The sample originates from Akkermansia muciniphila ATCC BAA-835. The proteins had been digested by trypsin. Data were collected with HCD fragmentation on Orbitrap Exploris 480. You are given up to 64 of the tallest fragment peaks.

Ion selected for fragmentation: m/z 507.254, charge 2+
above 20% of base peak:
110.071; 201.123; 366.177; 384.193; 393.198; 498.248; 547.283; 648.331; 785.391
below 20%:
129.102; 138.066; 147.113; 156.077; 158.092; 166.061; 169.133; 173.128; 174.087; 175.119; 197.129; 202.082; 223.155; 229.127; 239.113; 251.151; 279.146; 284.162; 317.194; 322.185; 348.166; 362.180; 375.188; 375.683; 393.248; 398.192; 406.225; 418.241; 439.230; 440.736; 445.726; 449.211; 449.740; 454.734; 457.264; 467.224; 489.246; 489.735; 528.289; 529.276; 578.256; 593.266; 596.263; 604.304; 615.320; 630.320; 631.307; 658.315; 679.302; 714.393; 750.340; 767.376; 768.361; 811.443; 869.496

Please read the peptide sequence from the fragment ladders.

At charge 2+, a precursor m/z of 507.254 gives a neutral mass of 1012.493 Da.

Here is the y series, read from the C-terminus and starting from water plus a proton (19.018):
y1 175.119: +156.101 = R
y3 317.194: +142.075 = tentatively A + A
y4 418.241: +101.047 = T
y5 547.283: +129.042 = E
y6 648.331: +101.048 = T
y7 785.391: +137.060 = H
Beyond the last y ion, up to the whole peptide (MH+): 228.11 = a gap, perhaps D + L/I, or E + V, or M + P

Reading from the N-terminal end, the b series starts at a proton (1.007):
b 366.177: +365.170 = a gap, not read here
b 467.224: +101.047 = T
b 596.263: +129.039 = E

Combined: [228.11]HTET[142.075]R. These steps give only the mass of each gap.

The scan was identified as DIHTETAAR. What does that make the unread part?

DI accounts for the 228.11 gap (calc. 228.111).
AA accounts for the 142.075 gap (calc. 142.074).
Peptide mass: 1012.494 Da (calculated).

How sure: confident
Fragment assignments: Imm-H (110.071), y1-NH3 (158.092), y1 (175.119), a2 (201.123), internal IH-CO (223.155), y2-NH3 (229.127), internal HT (239.113), internal IH (251.151), y3 (317.194), b3-H2O (348.166), b3 (366.177), y7-H2O++ (384.193), y7++ (393.198), y4 (418.241), a4 (439.230), y8-H2O++ (440.736), b4-H2O (449.211), y8++ (449.740), b4 (467.224), parent-H2O++ (498.248), y5-H2O (529.276), y5 (547.283), b5-H2O (578.256), b5 (596.263), y6-H2O (630.320), y6-NH3 (631.307), y6 (648.331), b6-H2O (679.302), b7-H2O (750.340), y7-H2O (767.376), y7 (785.391)
Likely co-fragmented peptide: NSPVSPQQR, charge 2, m/z 506.76; its peaks: b2 (202.082), y4 (528.289), y5 (615.320), y6 (714.393), y7 (811.443)